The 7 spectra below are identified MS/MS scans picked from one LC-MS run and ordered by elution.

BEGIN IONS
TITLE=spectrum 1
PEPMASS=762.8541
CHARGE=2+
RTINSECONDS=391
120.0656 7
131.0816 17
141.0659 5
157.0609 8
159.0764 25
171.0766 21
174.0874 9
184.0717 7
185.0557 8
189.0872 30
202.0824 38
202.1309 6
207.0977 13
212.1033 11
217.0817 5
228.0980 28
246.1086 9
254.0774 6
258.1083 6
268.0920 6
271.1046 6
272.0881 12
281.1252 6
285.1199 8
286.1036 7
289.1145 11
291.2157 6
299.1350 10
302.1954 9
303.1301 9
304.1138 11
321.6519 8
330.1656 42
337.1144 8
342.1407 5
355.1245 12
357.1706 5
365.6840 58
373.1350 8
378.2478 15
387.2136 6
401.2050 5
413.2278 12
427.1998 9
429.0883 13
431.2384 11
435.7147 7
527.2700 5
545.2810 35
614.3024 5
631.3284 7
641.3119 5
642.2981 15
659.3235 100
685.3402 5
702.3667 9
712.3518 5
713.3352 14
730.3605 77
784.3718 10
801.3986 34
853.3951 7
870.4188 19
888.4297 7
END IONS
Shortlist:
* [+144.1021]-GQTNNAASASASNST (prob. 99%)
Matched peaks: [(120.0656, "y1"), (131.0816, "int. AS-CO"), (141.0659, "int. AS-H2O"), (159.0764, "int. AS"), (174.0874, "int. SN-CO"), (184.0717, "int. SN-H2O"), (189.0872, "y2-H2O"), (202.0824, "int. SN"), (202.1309, "b1"), (207.0977, "y2"), (228.0980, "int. SAS-H2O"), (246.1086, "int. SAS"), (271.1046, "int. SNS-H2O"), (289.1145, "int. SNS"), (302.1954, "a2"), (303.1301, "y3-H2O"), (304.1138, "y3-NH3"), (413.2278, "b3-H2O"), (431.2384, "b3"), (527.2700, "b4-H2O"), (545.2810, "b4"), (631.3284, "a5"), (641.3119, "b5-H2O"), (642.2981, "b5-NH3"), (659.3235, "b5"), (702.3667, "a6"), (712.3518, "b6-H2O"), (713.3352, "b6-NH3"), (730.3605, "b6"), (784.3718, "b7-NH3"), (801.3986, "b7"), (870.4188, "b8-H2O"), (888.4297, "b8")]

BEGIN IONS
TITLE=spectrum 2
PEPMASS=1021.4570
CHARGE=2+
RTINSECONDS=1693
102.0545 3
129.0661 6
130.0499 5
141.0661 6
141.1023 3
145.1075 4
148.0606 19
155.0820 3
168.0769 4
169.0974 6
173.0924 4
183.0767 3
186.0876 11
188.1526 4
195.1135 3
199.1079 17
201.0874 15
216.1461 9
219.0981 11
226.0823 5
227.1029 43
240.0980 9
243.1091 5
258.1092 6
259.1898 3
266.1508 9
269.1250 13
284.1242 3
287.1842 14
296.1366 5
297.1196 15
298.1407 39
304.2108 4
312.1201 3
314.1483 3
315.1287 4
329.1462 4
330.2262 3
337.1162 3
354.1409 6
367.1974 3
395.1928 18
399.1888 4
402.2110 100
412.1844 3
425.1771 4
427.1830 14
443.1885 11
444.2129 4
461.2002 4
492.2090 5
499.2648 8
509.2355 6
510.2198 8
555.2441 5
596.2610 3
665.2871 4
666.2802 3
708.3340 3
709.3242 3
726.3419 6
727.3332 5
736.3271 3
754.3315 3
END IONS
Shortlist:
* [+144.1021]-AADPPAENSSAPEAEQGGAE (prob. 90%)
Matched peaks: [(102.0545, "E immonium"), (130.0499, "y1-H2O"), (148.0606, "y1"), (186.0876, "int. GGA"), (188.1526, "a1"), (201.0874, "y2-H2O"), (216.1461, "b1"), (219.0981, "y2"), (243.1091, "int. QGG"), (258.1092, "y3-H2O"), (259.1898, "a2"), (266.1508, "int. PPA"), (284.1242, "int. ADP"), (287.1842, "b2"), (298.1407, "int. PAE"), (314.1483, "int. QGGA"), (315.1287, "y4-H2O"), (329.1462, "int. AEQ"), (395.1928, "int. PPAE"), (402.2110, "b3"), (412.1844, "int. PAEN"), (427.1830, "int. PEAE"), (443.1885, "y5-H2O"), (461.2002, "y5"), (499.2648, "b4"), (509.2355, "int. PPAEN"), (555.2441, "int. PEAEQ")]

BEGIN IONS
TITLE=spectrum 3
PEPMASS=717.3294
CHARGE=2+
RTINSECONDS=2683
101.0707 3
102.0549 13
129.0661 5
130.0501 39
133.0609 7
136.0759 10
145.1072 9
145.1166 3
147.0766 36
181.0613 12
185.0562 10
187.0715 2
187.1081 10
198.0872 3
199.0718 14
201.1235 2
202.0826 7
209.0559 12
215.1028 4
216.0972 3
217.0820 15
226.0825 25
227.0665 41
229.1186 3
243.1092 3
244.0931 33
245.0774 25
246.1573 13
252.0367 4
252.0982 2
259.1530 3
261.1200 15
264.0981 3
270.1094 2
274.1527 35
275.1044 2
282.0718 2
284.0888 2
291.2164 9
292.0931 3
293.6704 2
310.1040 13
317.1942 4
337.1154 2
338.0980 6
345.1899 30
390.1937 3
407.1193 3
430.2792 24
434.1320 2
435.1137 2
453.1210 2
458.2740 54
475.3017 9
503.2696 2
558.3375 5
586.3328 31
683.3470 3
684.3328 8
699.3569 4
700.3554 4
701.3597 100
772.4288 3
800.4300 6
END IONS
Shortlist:
* [+144.1021]-EALQDVEDENQ (prob. 99%)
Matched peaks: [(101.0707, "Q immonium"), (102.0549, "E immonium"), (129.0661, "y1-H2O"), (130.0501, "y1-NH3"), (147.0766, "y1"), (187.1081, "int. DV-CO"), (201.1235, "int. VE-CO"), (215.1028, "int. DV"), (217.0820, "int. ED-CO"), (227.0665, "int. ED-H2O"), (229.1186, "int. VE"), (243.1092, "y2-H2O"), (244.0931, "y2-NH3"), (245.0774, "int. ED"), (246.1573, "a1"), (261.1200, "y2"), (274.1527, "b1"), (317.1942, "a2"), (345.1899, "b2"), (430.2792, "a3"), (458.2740, "b3"), (558.3375, "a4"), (586.3328, "b4"), (683.3470, "b5-H2O"), (684.3328, "b5-NH3"), (701.3597, "b5"), (772.4288, "a6"), (800.4300, "b6")]

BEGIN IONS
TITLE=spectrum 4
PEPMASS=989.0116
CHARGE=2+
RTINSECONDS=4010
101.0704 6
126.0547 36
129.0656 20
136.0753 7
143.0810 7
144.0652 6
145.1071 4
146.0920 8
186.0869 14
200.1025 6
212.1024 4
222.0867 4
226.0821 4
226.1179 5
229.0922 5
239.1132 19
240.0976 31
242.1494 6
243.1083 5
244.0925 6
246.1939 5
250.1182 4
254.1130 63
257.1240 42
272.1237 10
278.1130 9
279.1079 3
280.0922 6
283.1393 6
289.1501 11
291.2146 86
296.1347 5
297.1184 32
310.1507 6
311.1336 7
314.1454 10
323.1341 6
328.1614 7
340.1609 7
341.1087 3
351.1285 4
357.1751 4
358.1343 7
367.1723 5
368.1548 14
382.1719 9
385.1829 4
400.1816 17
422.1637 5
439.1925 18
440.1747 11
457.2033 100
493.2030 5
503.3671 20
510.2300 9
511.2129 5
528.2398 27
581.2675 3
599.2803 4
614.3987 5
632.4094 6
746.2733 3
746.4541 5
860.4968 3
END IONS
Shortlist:
* [+42.0106]-TQQGAALQNYNNELVK[+144.1021] (prob. 99%)
Matched peaks: [(101.0704, "Q immonium"), (129.0656, "int. GA"), (136.0753, "Y immonium"), (143.0810, "int. AA"), (144.0652, "b1"), (186.0869, "int. QG"), (200.1025, "int. GAA"), (226.0821, "int. NE-H2O"), (229.0922, "int. NN"), (242.1494, "int. LQ"), (243.1083, "int. QN"), (244.0925, "int. NE"), (250.1182, "int. NY-CO"), (254.1130, "b2-H2O"), (257.1240, "int. QQ"), (272.1237, "b2"), (278.1130, "int. NY"), (291.2146, "y1"), (314.1454, "int. QQG"), (328.1614, "int. QGAA"), (357.1751, "int. NEL"), (358.1343, "int. NNE"), (382.1719, "b3-H2O"), (385.1829, "int. QQGA"), (400.1816, "b3"), (439.1925, "b4-H2O"), (440.1747, "b4-NH3"), (457.2033, "b4"), (503.3671, "y3"), (510.2300, "b5-H2O"), (511.2129, "b5-NH3"), (528.2398, "b5"), (581.2675, "b6-H2O"), (599.2803, "b6"), (614.3987, "y4-H2O"), (632.4094, "y4"), (746.4541, "y5"), (860.4968, "y6")]

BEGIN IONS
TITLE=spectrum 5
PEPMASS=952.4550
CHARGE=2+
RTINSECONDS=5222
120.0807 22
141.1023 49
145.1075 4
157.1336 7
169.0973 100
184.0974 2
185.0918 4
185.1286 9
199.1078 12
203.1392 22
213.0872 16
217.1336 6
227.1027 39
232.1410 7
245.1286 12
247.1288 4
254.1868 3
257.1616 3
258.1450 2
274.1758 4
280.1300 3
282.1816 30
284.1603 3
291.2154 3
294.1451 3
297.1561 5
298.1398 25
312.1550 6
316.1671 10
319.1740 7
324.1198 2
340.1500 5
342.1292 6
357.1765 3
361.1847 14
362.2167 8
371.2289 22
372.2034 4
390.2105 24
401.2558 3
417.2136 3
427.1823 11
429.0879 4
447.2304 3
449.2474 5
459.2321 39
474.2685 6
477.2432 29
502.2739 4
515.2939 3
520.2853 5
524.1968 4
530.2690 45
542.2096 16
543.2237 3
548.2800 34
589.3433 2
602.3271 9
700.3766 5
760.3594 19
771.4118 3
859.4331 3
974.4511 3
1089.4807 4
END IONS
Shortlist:
* [+144.1021]-SSASAPDVDDPEAFPALA (prob. 99%)
Matched peaks: [(120.0807, "F immonium"), (145.1075, "cleaved tag"), (185.1286, "y2-H2O"), (203.1392, "y2"), (232.1410, "b1"), (274.1758, "y3"), (280.1300, "int. PEA-H2O"), (282.1816, "int. PAL"), (298.1398, "int. PEA"), (312.1550, "int. PDV"), (316.1671, "int. AFP"), (319.1740, "b2"), (324.1198, "int. DPE-H2O"), (342.1292, "int. DPE"), (362.2167, "a3"), (371.2289, "y4"), (372.2034, "b3-H2O"), (390.2105, "b3"), (427.1823, "int. PDVD"), (449.2474, "a4"), (459.2321, "b4-H2O"), (477.2432, "b4"), (520.2853, "a5"), (530.2690, "b5-H2O"), (542.2096, "int. PDVDD"), (548.2800, "b5"), (760.3594, "b7"), (859.4331, "b8"), (974.4511, "b9"), (1089.4807, "b10")]

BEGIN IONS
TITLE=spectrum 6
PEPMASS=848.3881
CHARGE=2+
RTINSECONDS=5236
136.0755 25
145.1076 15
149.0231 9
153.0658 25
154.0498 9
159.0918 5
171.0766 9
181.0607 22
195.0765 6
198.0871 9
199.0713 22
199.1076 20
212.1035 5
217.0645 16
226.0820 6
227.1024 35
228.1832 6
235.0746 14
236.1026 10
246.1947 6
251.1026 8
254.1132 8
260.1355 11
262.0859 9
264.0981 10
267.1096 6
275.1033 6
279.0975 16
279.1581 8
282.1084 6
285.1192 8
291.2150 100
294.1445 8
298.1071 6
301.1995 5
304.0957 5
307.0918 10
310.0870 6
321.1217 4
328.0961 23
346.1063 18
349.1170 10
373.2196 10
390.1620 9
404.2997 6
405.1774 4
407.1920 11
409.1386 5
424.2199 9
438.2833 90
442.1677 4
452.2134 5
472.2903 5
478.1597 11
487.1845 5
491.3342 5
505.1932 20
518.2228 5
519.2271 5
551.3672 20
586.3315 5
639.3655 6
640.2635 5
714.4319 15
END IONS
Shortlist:
* [+42.0106]-SSM[+15.9949]NPEYDYLFK[+144.1021] (prob. 90%)
Matched peaks: [(136.0755, "Y immonium"), (145.1076, "cleaved tag"), (199.0713, "b2-H2O"), (291.2150, "y1"), (346.1063, "b3-H2O"), (349.1170, "int. SM[+15.9949]N"), (424.2199, "int. YLF"), (438.2833, "y2"), (478.1597, "b4"), (505.1932, "int. PEYD"), (551.3672, "y3"), (714.4319, "y4")]

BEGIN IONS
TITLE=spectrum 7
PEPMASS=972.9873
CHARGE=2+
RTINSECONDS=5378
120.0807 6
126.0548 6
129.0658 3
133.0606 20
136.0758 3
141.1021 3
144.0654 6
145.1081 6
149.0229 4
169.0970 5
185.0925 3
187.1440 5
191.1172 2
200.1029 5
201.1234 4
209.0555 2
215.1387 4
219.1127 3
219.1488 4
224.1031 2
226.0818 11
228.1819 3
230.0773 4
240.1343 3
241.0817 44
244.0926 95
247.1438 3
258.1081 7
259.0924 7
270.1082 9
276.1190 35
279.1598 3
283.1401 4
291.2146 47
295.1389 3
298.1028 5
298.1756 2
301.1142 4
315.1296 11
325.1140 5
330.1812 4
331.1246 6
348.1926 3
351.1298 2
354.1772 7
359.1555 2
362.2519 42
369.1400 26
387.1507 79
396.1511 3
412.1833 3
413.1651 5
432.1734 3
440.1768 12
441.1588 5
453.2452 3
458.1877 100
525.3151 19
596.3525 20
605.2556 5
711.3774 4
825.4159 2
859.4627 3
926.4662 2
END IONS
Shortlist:
* [+42.0106]-TDQAFVTLTTNDAYAK[+144.1021] (prob. 99%)
Matched peaks: [(120.0807, "F immonium"), (136.0758, "Y immonium"), (144.0654, "b1"), (145.1081, "cleaved tag"), (187.1440, "int. TL-CO"), (191.1172, "int. AF-CO"), (200.1029, "int. QA"), (201.1234, "int. VT"), (215.1387, "int. TL"), (219.1127, "int. AF"), (219.1488, "int. FV-CO"), (230.0773, "int. ND"), (241.0817, "b2-H2O"), (244.0926, "int. DQ"), (247.1438, "int. FV"), (259.0924, "b2"), (291.2146, "y1"), (301.1142, "int. NDA"), (315.1296, "int. DQA"), (330.1812, "int. FVT-H2O"), (331.1246, "int. TND"), (348.1926, "int. FVT"), (359.1555, "a3"), (362.2519, "y2"), (369.1400, "b3-H2O"), (387.1507, "b3"), (432.1734, "int. TTND"), (440.1768, "b4-H2O"), (441.1588, "b4-NH3"), (458.1877, "b4"), (525.3151, "y3"), (596.3525, "y4"), (605.2556, "b5"), (711.3774, "y5"), (825.4159, "y6"), (926.4662, "y7")]

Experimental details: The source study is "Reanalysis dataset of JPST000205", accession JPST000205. Organism of origin: Homo sapiens. Conditions of this sample: strain: HCT116; material: cells; health: colorectal cancer; itraq mix: metastatic clone (116, 117) vs non-metastatic parent clone (114, 115). The digesting enzyme was trypsin. Mass spectrometer used: LTQ Orbitrap Velos.